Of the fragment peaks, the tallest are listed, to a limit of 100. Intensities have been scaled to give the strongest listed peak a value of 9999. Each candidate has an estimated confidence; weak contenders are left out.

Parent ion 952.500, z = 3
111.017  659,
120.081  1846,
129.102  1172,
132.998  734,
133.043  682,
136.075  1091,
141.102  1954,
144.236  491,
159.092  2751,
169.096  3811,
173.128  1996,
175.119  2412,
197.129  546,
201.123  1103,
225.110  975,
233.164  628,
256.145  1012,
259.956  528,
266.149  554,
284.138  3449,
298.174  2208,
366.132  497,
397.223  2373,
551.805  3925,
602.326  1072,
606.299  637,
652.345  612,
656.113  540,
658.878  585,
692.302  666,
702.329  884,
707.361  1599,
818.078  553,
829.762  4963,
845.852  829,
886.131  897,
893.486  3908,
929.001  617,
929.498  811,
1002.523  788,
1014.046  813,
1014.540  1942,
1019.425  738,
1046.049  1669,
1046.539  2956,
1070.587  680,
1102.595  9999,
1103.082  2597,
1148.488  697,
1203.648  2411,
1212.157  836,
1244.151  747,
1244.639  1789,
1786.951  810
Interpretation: SLPAPWLSM[Oxidation]APVSWITPGLKTTAVC[Carbamidomethyl]R (firm)
Explained intensity: 68%; Cleavages seen: 14 of 25; Protein: Alpha-1B-glycoprotein (A1BG, P04217); Position in protein: 115-140; Organism: Homo sapiens; Neutral mass: 2854.478 Da; Order taken from the database: S1-L2, P5-W6, P11-W14, P17-K20, T22-C25
Explained peaks: 133.043 -> imm. C(cam), 141.102 -> PA-CO internal, 159.092 -> imm. W, 169.096 -> PA internal, 173.128 -> a2, 175.119 -> y1, 197.129 -> PV internal, 201.123 -> b2, 256.145 -> PW-CO internal, 266.149 -> PAP internal, 284.138 -> PW internal, 298.174 -> b3, 397.223 -> PWL internal, 551.805 -> y10++, 602.326 -> y11++, 606.299 -> y5, 652.345 -> b6, 658.878 -> y12++, 702.329 -> PWLSM[Oxidation]A internal, 707.361 -> y6, 893.486 -> y16++, 929.001 -> y17++, 929.498 -> y17++ iso1, 1002.523 -> y18++, 1014.046 -> y19-CH4SO++, 1014.540 -> y19-CH4SO++ iso1, 1046.049 -> y19++, 1102.595 -> y10, 1203.648 -> y11, 1244.151 -> y22++, 1786.951 -> b17-CH4SO

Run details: The sample under study is from Homo sapiens. Urine ultrafiltration separating proteins (retentate, digested) from endogenous peptides (filtrate); each fractionated into pooled fractions (3-5, 6, 7-9); LC-MS/MS on Q Exactive, duplicate injections. Sample conditions: material: urine; clinical group: healthy; extract: protein fraction (ultrafiltration retentate, digested); fraction: fraction 6; method: LC-MS/MS, Q Exactive. Tandem mass spectra were obtained by HCD.